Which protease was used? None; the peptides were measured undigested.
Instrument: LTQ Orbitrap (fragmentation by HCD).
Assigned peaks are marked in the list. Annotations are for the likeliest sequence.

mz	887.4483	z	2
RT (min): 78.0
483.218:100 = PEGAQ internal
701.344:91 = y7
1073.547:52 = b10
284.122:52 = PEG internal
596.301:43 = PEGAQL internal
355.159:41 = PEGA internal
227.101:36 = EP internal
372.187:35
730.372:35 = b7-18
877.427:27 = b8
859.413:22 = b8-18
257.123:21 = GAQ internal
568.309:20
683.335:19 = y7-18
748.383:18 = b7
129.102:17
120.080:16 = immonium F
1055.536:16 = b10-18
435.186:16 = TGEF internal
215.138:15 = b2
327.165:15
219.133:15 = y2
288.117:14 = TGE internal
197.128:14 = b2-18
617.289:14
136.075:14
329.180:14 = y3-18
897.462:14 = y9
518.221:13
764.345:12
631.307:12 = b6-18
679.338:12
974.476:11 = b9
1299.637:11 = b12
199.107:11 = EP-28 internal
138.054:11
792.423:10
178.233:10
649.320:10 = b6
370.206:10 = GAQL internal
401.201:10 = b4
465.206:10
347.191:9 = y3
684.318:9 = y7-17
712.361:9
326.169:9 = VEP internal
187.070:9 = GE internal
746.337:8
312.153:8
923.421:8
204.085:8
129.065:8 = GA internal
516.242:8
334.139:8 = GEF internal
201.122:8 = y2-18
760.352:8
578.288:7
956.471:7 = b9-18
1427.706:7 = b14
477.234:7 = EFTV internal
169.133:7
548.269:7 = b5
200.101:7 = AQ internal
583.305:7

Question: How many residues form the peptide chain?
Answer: Its length is 17 residues.

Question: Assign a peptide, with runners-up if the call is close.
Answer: LTGEFTVEPVPEGAQLS
ID confidence: very high

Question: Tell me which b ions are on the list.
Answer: b2, b4, b5, b6, b7, b8, b9, b10, b12 and b14.

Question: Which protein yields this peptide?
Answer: Basement membrane-specific heparan sulfate proteoglycan core protein (HSPG2, P98160), residues 1367 to 1383.

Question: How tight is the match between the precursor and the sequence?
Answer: Theoretical m/z = 887.4489, thus error = -0.7 ppm.